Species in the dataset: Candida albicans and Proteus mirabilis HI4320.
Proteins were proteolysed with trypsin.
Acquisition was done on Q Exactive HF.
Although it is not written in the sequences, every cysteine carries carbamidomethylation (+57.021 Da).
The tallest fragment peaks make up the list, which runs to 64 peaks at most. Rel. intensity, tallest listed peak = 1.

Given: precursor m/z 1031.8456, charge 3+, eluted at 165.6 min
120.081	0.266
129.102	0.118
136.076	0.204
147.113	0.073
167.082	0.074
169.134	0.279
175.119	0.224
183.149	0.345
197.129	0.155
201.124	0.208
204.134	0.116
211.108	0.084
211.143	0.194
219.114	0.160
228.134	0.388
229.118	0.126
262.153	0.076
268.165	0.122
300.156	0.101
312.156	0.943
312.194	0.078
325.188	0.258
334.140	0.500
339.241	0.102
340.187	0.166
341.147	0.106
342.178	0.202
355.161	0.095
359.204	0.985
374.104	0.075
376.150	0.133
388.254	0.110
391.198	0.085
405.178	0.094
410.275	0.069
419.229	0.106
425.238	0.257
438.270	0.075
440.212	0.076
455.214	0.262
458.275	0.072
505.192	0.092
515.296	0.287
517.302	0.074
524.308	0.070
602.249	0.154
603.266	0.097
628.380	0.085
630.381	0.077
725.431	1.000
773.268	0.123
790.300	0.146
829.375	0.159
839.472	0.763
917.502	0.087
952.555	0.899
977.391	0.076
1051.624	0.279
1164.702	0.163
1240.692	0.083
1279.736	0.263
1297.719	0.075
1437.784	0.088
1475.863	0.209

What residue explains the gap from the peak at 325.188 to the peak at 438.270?
The peaks are 113.082 apart, matching leucine or isoleucine (L/I) with residue mass 113.084.

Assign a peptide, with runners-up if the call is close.
1) INPIEDM(ox)PYDENGNPVDLVLNPLGVPSR [very strong, 99%]

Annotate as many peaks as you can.
136.076 = imm Y, 169.134 = internal-PV-CO, 175.119 = y(1), 183.149 = internal-PI-CO, 197.129 = internal-PV, 201.124 = internal-DL-CO, 211.108 = b(2)-NH3, 211.143 = internal-PI, 228.134 = b(2), 229.118 = internal-DL, 262.153 = y(2), 268.165 = internal-PLG, 312.156 = internal-PVD, 325.188 = b(3), 340.187 = internal-PIE, 342.178 = y(3)-NH3, 359.204 = y(3), 376.150 = internal-PYD, 410.275 = a(4), 425.238 = internal-PVDL, 438.270 = b(4), 455.214 = internal-PIED, 458.275 = y(4), 505.192 = internal-PYDE, 515.296 = y(5), 524.308 = internal-PVDLV, 602.249 = internal-PIEDM(ox), 628.380 = y(6), 725.431 = y(7), 829.375 = b(7), 839.472 = y(8), 952.555 = y(9), 1051.624 = y(10), 1164.702 = y(11), 1279.736 = y(12), 1475.863 = y(14)

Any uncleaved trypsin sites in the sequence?
Missed sites: 0.

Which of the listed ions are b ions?
b2, b3, b4 and b7.